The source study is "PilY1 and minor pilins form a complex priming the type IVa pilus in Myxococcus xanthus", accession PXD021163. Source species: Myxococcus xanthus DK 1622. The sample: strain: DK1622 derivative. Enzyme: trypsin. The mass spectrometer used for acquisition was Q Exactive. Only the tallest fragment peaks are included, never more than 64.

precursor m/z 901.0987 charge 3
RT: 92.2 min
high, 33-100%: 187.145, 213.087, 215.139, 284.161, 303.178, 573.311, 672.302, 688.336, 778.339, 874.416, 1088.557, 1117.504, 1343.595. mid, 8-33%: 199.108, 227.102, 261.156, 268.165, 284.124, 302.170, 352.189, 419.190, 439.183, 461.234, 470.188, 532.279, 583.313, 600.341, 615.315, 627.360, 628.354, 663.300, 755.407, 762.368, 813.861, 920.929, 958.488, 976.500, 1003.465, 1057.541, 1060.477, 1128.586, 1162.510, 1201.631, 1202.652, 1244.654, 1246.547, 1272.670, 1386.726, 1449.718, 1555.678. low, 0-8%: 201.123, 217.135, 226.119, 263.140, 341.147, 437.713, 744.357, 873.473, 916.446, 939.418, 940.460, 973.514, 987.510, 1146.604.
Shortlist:
1) TIVGFDLTEVAPDPEGGEWDGNVGAR, near certain, 99%
Modified residues: none | Formula: C118H177N31O42 | Share of listed intensity explained: 68% | Bond coverage: 13 of 25 | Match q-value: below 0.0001 | From protein: Agmatinase (MXAN_4431, Q1D421) | Precursor neutral mass: 2700.274 Da
Ions assigned: 187.145 [a2], 199.108 [internal-PE-CO], 213.087 [internal-PD], 215.139 [b2], 227.102 [internal-PE], 268.165 [internal-VAP], 284.124 [internal-APD], 303.178 [y3], 341.147 [internal-PEGG], 419.190 [internal-VGFD], 437.713 [y8 2+], 439.183 [internal-PDPE], 470.188 [internal-PEGGE], 573.311 [y6], 615.315 [b6-H2O], 663.300 [y13-H2O 2+], 672.302 [y13 2+], 688.336 [y7], 778.339 [y15 2+], 813.861 [y16 2+], 874.416 [y8], 958.488 [b9-H2O], 976.500 [b9], 1003.465 [y9], 1060.477 [y10], 1117.504 [y11], 1128.586 [b11-H2O], 1146.604 [b11], 1246.547 [y12], 1343.595 [y13], 1555.678 [y15]